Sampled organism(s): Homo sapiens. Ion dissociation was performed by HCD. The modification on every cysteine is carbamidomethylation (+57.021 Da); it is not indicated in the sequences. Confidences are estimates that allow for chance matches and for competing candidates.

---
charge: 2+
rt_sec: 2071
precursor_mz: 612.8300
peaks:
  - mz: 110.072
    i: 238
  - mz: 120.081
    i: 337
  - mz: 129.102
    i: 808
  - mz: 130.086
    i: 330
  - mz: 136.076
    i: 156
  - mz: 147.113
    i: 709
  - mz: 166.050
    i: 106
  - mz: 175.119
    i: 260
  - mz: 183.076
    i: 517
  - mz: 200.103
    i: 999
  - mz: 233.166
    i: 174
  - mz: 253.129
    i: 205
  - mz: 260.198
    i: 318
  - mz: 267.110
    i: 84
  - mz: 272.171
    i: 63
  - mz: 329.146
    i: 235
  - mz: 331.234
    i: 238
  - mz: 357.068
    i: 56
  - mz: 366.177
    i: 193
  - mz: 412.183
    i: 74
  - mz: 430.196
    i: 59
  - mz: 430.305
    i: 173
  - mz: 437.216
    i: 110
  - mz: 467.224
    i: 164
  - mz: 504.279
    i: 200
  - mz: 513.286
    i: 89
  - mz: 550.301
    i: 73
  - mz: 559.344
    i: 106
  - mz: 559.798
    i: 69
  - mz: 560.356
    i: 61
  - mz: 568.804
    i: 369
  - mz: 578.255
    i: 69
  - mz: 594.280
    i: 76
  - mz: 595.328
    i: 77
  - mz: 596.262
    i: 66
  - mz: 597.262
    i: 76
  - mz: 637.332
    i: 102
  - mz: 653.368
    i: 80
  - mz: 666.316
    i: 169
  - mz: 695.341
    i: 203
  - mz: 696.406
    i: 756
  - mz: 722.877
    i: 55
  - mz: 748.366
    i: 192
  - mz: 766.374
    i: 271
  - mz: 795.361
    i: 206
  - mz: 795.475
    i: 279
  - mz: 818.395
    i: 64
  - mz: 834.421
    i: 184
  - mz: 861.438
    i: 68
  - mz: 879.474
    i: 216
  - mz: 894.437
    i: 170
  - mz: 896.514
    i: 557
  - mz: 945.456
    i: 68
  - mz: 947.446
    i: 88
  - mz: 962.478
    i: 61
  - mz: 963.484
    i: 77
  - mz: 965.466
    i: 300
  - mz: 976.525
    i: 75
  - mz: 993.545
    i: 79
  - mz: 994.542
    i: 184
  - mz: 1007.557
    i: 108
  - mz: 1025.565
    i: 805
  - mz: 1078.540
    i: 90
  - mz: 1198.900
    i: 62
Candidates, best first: {"AQETVHEVALK": 0.99}
Modifications: none
Molecular formula: C53H89N15O18
Monoisotopic mass: 1223.6510 Da
Matched intensity: 71%
From protein: Kinesin heavy chain isoform 5A (KIF5A, Q12840)
Observed mass: 1223.645 Da
Order taken from the database: A1-Q2
Assigned peaks: y1+ at 147.113; y2+ at 260.198; y3+ at 331.234; y4+ at 430.305; y5+ at 559.344; y6+ at 696.406; y7+ at 795.475; y8+ at 896.514; y9+ at 1025.565; y9++ at 513.286; b2+ at 200.103; b3+ at 329.146; b4+ at 430.196; b6+ at 666.316; b7+ at 795.361; b8+ at 894.437; b9+ at 965.466; b10+ at 1078.540; y1-H2O+ at 129.102; y1-NH3+ at 130.086; y9-H2O+ at 1007.557; y9-H2O++ at 504.279; y10-NH3++ at 568.804; b2-NH3+ at 183.076; b4-H2O+ at 412.183; b9-H2O+ at 947.446; internal HE at 267.110; internal VHE at 366.177; internal HEVA at 437.216; internal ETVH at 467.224; imm. H at 110.072